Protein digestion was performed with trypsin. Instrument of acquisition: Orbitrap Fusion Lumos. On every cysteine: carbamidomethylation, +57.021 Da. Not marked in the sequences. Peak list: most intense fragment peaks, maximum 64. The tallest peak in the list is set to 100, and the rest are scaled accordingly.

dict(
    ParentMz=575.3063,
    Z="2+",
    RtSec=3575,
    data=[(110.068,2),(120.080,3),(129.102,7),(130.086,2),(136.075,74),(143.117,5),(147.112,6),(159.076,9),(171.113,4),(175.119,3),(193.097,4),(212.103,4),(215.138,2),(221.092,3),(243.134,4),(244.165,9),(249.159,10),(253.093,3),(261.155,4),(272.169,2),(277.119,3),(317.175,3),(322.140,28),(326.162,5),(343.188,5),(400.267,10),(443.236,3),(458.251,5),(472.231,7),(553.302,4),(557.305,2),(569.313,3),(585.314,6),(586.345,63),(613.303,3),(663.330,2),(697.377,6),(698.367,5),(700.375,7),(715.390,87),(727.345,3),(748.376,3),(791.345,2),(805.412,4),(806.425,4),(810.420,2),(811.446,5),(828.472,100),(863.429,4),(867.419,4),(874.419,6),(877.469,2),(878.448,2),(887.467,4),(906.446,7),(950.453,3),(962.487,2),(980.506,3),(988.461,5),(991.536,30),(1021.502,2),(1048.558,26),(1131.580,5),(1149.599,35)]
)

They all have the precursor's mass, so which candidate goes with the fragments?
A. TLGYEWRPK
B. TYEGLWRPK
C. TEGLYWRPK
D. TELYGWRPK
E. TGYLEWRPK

Answer: E (TGYLEWRPK). The b and y ion matches total 9 for A, 6 for B, 6 for C, 7 for D and 11 for E.

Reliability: 0.99
Assigned peaks: 129.102 y1-H2O | 130.086 y1-NH3 | 136.075 imm(Y) | 147.112 y1 | 159.076 b2 | 193.097 int(GY-CO) | 215.138 int(LE-CO) | 221.092 int(GY) | 243.134 int(LE) | 244.165 y2 | 322.140 b3 | 343.188 int(WR) | 400.267 y3 | 472.231 int(EWR) | 585.314 int(LEWR) | 586.345 y4 | 697.377 y5-H2O | 698.367 y5-NH3 | 715.390 y5 | 811.446 y6-NH3 | 828.472 y6 | 878.448 a7 | 906.446 b7 | 991.536 y7 | 1048.558 y8 | 1149.599 precursor